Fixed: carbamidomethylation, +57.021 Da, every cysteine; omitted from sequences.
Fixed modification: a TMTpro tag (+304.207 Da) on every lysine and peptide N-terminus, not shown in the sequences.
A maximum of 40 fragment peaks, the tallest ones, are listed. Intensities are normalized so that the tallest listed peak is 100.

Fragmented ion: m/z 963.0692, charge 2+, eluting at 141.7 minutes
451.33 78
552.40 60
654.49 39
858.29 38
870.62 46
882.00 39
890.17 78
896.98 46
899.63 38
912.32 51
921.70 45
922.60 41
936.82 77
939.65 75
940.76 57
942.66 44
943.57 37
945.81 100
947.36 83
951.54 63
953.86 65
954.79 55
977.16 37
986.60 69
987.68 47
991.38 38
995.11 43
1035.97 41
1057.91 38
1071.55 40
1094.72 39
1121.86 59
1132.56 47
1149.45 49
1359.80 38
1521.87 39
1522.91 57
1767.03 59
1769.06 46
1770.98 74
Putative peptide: VYSTALSSFLTK
How sure: 99%
Calculated mass: 1924.1167 Da | Intensity explained: 27% | Bond coverage: 6 of 11 | Organism: Homo sapiens | Neutral mass: 1924.124 Da
Peaks accounted for:
451.33 78 y(1)
552.40 60 y(2)
654.49 39 b(3)
858.29 38 none
870.62 46 none
882.00 39 none
890.17 78 none
896.98 46 none
899.63 38 y(5)
912.32 51 none
921.70 45 none
922.60 41 none
936.82 77 none
939.65 75 b(6)
940.76 57 b(6) isotope
942.66 44 none
943.57 37 none
945.81 100 none
947.36 83 none
951.54 63 none
953.86 65 prec-H2O^2+
954.79 55 none
977.16 37 none
986.60 69 y(6)
987.68 47 y(6) isotope
991.38 38 none
995.11 43 none
1035.97 41 none
1057.91 38 none
1071.55 40 none
1094.72 39 none
1121.86 59 none
1132.56 47 none
1149.45 49 none
1359.80 38 none
1521.87 39 y(11)
1522.91 57 none
1767.03 59 none
1769.06 46 none
1770.98 74 none

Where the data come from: Derived from Homo sapiens. Conditions of this sample: strain: HEK293A; material: cells; extract: streptavidin pulldown of biotinylated proteins; multiplexed conditions: Galphaq(Q209L)-TurboID, Galphaq(wild type)-TurboID, TurboID-CaaX control. Enzyme: trypsin. The measurements used Orbitrap Fusion as the mass spectrometer and CID for fragmentation. Expect fragment mass errors of up to 0.5 m/z.